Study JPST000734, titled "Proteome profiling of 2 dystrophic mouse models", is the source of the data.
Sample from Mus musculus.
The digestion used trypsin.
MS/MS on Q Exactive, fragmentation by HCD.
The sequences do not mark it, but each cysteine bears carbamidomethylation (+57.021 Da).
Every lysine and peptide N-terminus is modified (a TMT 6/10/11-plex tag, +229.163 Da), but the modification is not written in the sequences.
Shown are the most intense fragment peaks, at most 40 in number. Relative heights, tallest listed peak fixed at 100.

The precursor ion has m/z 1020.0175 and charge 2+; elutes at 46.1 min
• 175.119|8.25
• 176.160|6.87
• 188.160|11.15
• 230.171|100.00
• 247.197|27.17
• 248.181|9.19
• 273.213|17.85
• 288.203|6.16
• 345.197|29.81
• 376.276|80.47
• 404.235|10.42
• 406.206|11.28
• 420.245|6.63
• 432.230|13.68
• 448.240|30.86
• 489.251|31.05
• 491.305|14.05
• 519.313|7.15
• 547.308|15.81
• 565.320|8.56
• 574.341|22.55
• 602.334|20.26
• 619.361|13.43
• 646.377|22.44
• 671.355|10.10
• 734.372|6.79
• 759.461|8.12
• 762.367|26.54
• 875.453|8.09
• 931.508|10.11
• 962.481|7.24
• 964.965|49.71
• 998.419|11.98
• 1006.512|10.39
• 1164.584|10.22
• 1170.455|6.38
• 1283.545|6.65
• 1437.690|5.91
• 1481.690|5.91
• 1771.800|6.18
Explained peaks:
y1	376.276
y2	491.305
y3	619.361
y6	1006.512
y8	1164.584
y10	1437.690
b1	345.197
b2	432.230
b3	489.251
b4	602.334
b5	762.367
b6	875.453
b7	962.481
a2	404.235
a4	574.341
a5	734.372
intact tag	230.171
Leading candidate: DSGICISASNWQDK
Assignment confidence: almost certain, 99%
Modifications: only the fixed ones; Precursor error: +0.4 ppm; Matched intensity: 57%; Bonds covered: 11 of 13; Precursor neutral mass: 2038.020 Da; Order not shown by the fragments: S9-W11